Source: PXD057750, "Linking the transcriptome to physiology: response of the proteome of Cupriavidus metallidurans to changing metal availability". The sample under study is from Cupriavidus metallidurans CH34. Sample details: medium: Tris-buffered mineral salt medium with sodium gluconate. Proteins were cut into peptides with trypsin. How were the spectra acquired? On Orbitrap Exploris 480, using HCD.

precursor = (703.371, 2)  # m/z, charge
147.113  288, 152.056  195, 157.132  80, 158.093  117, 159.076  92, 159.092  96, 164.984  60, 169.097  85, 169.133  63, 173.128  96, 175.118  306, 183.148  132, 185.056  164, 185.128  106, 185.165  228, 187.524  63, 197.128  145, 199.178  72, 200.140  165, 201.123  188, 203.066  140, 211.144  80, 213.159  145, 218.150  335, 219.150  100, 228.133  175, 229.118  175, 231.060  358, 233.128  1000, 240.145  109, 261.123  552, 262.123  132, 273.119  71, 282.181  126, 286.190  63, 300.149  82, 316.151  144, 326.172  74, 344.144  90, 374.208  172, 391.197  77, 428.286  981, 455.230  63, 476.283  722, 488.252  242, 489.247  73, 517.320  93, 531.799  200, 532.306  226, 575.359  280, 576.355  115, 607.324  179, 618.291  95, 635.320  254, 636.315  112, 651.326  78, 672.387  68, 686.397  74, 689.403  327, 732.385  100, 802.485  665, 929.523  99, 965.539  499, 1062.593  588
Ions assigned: y1 = 147.113, y2-H2O = 200.140, y2-NH3 = 201.123, a2 = 203.066, y2 = 218.150, b2 = 231.060, internal PLA = 282.181, a3 = 316.151, internal DIP = 326.172, b3 = 344.144, internal IPY = 374.208, internal YLN = 391.197, y4 = 428.286, internal PYLN = 488.252, y9^2+ = 531.799, y5 = 575.359, internal PYLNF = 635.320, y6 = 689.403, y7 = 802.485, y8 = 965.539, y9 = 1062.593
Best match: DDIPYLNFPLAK (99%)
PTMs: none
Calculated mass: 1404.7289 Da
Bond coverage: 9 of 11
Order not fixed by the main ion series: P9-L10